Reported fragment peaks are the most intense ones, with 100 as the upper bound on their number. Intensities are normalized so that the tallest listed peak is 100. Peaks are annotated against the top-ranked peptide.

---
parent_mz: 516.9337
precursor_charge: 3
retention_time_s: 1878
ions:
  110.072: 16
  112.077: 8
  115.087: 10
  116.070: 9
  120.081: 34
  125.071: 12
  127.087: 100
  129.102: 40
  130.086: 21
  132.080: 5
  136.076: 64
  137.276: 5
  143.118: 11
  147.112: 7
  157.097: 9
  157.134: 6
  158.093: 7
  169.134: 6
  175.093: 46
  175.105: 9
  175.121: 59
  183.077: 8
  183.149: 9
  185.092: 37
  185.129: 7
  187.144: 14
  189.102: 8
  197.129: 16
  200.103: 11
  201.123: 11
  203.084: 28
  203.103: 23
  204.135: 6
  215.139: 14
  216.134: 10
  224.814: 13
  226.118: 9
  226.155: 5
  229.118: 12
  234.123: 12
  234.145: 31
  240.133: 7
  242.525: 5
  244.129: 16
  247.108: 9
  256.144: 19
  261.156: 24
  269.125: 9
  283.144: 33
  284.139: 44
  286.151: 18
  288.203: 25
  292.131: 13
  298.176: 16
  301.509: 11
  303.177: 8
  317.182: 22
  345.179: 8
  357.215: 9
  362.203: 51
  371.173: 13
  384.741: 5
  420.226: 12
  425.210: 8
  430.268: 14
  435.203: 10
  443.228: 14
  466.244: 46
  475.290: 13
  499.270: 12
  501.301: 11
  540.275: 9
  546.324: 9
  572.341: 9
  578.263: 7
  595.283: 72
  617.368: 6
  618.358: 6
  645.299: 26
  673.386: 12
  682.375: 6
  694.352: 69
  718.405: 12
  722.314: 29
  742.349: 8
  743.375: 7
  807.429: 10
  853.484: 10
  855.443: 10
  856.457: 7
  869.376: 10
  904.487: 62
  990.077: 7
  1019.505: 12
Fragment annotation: 175.12 = y1 | 303.18 = y2 | 466.24 = y3 | 595.28 = y4 | 694.35 = y5 | 807.43 = y6 | 904.49 = y7 | 1019.51 = y8 | 203.08 = b2 | 645.30 = b6 | 742.35 = b7 | 855.44 = b8 | 158.09 = y1-NH3 | 286.15 = y2-NH3 | 578.26 = y4-NH3 | 175.09 = a2 | 136.08 = immonium Y
Match: AMAQKDPLVEYQR, high
PTMs: none
Formula: C67H109N19O21S
Calculated mass: 1547.7766 Da
Precursor error: +1.7 ppm
Bonds covered: 9 of 12
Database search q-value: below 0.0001
Protein: Protein translocase subunit SecA (secA, A0ABY6I8V9)
Observed mass: 1547.779 Da
Stretches of unproven order: A1-M2, A3-K5

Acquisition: Sample source (organism): Streptomyces peucetius subsp. caesius. The industrial Streptomyces peucetius strain G001 was engineered with aclarubicin and rhodomycin pathway genes and a dnrS deletion to produce N,N-dimethylated anthracyclines. Label-free quantitative proteomics of the engineered strain MAG304, grown in E1 medium and harvested after 2, 3 or 4 days, was used to check whether the P450 DoxA is abundant enough. Proteins were cut into peptides with trypsin. Run on Q Exactive HF, fragmented with HCD.